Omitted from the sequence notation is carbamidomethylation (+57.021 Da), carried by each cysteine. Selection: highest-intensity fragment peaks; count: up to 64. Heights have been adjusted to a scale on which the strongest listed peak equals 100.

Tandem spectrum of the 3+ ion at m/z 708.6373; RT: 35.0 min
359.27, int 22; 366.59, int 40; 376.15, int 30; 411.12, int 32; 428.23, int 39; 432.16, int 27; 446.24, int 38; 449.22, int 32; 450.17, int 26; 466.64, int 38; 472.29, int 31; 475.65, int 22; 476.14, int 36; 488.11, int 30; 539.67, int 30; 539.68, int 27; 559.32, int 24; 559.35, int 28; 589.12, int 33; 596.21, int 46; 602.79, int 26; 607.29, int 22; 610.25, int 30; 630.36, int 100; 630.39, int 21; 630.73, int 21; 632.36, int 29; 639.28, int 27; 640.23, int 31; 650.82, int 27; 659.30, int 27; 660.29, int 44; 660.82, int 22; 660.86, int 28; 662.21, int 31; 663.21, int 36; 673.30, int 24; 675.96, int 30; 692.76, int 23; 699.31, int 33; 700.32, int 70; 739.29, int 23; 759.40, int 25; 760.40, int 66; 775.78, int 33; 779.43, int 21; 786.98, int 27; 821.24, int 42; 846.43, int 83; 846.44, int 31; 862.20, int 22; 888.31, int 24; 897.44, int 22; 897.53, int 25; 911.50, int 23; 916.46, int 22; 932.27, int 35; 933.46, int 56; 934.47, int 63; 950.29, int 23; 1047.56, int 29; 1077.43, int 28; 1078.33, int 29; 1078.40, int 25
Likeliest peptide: M(+15.99)VSDEY(+79.97)EQLSSEALEAAR - firm
PTMs: oxidation on M1 and phosphorylation on Y6
Theoretical neutral mass: 2122.8766 Da
Precursor mass error: +6.3 ppm
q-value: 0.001
Measured neutral mass: 2122.890 Da
Termini: one end was not made by the enzyme
Order taken from the database: M1-Y6, E15-R18
Assigned peaks: 428.23 y4-H2O | 446.24 y4 | 488.11 internal DEY(+79.97) | 559.32 y5 | 630.36 y6 | 759.40 y7 | 821.24 b6 | 846.43 y8 | 932.27 b7-H2O | 933.46 y9 | 934.47 y9 M+1 | 950.29 b7 | 1078.33 b8

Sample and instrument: Sample from Homo sapiens. Conditions of this sample: strain: HEK293T; material: cell lysate; extract: TiO2 phosphopeptide enrichment. Protease used: trypsin.